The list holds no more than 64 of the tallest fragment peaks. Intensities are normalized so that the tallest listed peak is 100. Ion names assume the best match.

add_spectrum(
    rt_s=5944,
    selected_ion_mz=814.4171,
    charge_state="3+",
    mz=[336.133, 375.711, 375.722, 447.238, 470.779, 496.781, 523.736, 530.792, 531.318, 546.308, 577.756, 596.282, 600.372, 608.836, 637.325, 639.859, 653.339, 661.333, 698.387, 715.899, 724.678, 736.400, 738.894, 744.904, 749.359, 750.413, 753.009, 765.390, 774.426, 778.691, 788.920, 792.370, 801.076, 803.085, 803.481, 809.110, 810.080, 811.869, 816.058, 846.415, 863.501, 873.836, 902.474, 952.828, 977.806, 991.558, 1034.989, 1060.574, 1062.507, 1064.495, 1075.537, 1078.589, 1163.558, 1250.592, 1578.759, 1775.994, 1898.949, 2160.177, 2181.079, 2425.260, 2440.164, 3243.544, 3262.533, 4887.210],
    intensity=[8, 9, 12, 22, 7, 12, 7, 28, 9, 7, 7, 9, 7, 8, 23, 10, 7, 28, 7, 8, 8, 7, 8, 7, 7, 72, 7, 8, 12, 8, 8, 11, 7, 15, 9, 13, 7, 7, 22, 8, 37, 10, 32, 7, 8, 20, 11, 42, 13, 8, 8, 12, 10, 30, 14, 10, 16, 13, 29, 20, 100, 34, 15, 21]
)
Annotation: [(447.238, "y3 +WNK"), (546.308, "y4 +V"), (661.333, "y5 +D"), (774.426, "y6 +L"), (902.474, "y7 +Q"), (1062.507, "y8 +C(+57.02)"), (1163.558, "y9 +T"), (1250.592, "y10 +S"), (1578.759, "y13 +QSL"), (846.415, "y14²⁺ +I"), (637.325, "b6"), (750.413, "b7 +L"), (375.711, "b7²⁺"), (863.501, "b8 +I"), (991.558, "b9 +Q"), (1078.589, "b10 +S"), (639.859, "b12²⁺ +LS"), (2181.079, "b19"), (1060.574, "b10-H2O"), (530.792, "b10-H2O²⁺")]
Assignment: HDLISALIQSLSTC(+57.02)QLDVWNK - 90%
Mods: carbamidomethylation on C14
Calculated monoisotopic mass: 2440.2420 Da
Mass error: -5.1 ppm
Share of listed intensity explained: 45%
Bonds covered: 14 of 20
Neutral mass: 2440.229 Da

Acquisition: Biological source: Adineta vaga. Sample conditions: material: whole animal soluble protein extract. Protein digestion was performed with trypsin. Data were collected on timsTOF Pro.